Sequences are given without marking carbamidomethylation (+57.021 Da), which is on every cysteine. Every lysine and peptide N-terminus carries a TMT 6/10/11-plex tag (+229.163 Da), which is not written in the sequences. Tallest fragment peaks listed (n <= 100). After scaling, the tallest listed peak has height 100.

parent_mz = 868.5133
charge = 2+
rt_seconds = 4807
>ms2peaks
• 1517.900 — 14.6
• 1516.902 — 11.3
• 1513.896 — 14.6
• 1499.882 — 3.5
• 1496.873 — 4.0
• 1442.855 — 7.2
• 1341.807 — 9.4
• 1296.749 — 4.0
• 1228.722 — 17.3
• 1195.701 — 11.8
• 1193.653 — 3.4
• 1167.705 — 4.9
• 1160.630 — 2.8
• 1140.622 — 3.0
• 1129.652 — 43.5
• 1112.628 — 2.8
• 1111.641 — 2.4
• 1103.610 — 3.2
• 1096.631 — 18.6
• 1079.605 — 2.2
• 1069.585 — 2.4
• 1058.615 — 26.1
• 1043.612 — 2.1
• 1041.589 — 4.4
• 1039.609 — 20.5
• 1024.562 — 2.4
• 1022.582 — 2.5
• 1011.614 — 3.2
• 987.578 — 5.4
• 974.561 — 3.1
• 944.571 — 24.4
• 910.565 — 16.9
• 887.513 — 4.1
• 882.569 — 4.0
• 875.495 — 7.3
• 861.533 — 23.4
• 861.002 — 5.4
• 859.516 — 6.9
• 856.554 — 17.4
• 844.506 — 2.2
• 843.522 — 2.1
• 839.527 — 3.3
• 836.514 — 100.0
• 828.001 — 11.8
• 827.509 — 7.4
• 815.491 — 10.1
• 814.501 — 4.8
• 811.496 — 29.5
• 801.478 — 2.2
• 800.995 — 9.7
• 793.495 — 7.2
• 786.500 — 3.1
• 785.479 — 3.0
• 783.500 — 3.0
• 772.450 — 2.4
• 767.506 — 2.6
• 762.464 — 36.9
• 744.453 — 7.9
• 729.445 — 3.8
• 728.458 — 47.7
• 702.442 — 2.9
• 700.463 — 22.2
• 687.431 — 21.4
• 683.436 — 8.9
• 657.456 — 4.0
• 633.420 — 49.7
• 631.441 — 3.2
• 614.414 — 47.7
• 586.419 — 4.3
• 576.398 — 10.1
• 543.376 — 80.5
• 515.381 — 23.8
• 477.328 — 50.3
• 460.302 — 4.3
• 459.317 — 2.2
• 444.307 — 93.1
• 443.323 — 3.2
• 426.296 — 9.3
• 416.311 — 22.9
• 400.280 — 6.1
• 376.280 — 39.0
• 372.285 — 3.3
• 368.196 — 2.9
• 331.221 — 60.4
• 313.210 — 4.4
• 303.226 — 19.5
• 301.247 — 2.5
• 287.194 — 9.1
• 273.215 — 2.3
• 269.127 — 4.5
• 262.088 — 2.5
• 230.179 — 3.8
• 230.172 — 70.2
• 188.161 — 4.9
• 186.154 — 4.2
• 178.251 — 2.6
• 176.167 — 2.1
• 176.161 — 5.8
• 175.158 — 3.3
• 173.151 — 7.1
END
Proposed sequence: TLVANM(ox)VEGVTK
Estimated probability: 99%
Molecular formula: C70[13C]8H136N16[15N]2O23S
Calculated monoisotopic mass: 1734.9956 Da
Mass error: +9.5 ppm
Explained intensity: 78%
Backbone bonds with an ion: 11 of 11
Source protein: Large ribosomal subunit protein uL6 (rplF, B8G1Y1)
Position in protein: 70-81
Neutral mass: 1735.012 Da
Fragment assignments: {"whole tag": 230.172, "internal NM(ox)": 262.088, "a1": 303.226, "b1": 331.221, "y1": 376.280, "a2": 416.311, "b2-H2O": 426.296, "b2": 444.307, "y2-H2O": 459.317, "y2-NH3": 460.302, "y2": 477.328, "a3": 515.381, "b3": 543.376, "y3": 576.398, "a4": 586.419, "b4": 614.414, "y4": 633.420, "a5": 700.463, "b5": 728.458, "y5-H2O": 744.453, "y5": 762.464, "b6-CH4SO": 811.496, "prec-CH4SO^2+": 836.514, "y6-H2O": 843.522, "y6-NH3": 844.506, "prec-H2O^2+": 859.516, "y6": 861.533, "b6": 875.495, "b7-CH4SO": 910.565, "y7-CH4SO": 944.571, "b7": 974.561, "b8-CH4SO": 1039.609, "y8-CH4SO": 1058.615, "b9-CH4SO": 1096.631, "b8": 1103.610, "y9-CH4SO": 1129.652, "b9": 1160.630, "y9": 1193.653, "b10-CH4SO": 1195.701, "y10-CH4SO": 1228.722, "b11-CH4SO": 1296.749, "y11-CH4SO": 1341.807}

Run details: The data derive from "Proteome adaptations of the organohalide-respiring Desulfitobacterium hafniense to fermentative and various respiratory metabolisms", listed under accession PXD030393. The sample comes from Desulfitobacterium hafniense DCB-2. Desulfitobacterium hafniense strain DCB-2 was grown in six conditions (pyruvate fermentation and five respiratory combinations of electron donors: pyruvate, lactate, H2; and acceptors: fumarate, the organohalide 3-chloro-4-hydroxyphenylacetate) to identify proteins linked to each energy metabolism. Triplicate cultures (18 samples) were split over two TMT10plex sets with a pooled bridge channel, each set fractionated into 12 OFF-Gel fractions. Sample details: strain: DCB-2; material: cells; extract: OFF-Gel peptide fraction; fraction: 06. Protease used: trypsin. Acquisition: HCD on Orbitrap Fusion Lumos.